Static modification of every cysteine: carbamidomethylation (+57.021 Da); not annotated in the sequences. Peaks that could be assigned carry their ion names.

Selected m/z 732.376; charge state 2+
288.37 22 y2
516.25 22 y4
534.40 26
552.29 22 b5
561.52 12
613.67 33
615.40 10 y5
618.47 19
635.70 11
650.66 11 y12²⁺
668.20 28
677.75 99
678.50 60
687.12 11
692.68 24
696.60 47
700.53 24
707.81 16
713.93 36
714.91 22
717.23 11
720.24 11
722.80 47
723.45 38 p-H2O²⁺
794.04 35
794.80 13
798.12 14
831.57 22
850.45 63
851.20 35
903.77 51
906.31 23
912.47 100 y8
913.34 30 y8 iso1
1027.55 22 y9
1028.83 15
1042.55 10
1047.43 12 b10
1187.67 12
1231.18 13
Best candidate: YGTDDPSLVVELR (confidence 99%)
Modifications: none; Calculated mass: 1462.7304 Da; Intensity explained: 26%; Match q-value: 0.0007; From protein: Phosphatidylinositol 4-phosphate 5-kinase (Tb07.21H15.560, Q57XR1); Position in protein: 533-545; Neutral mass: 1462.737 Da; Residues whose order the peaks leave open: G2-D4, P6-L8, L12-R13

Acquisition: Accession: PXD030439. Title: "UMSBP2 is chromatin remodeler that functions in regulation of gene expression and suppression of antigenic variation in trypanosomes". Source species: Trypanosoma brucei. Conditions of this sample: material: cell lysate; treatment: affinity pull-down with TbUMSBP2 bait; extract: high-salt eluate, SDS-PAGE gel band, tryptic digest. Cleaved with trypsin. Acquisition details: instrument LTQ Orbitrap, fragmentation CID. MS2 resolution: low (0.5 m/z tolerance).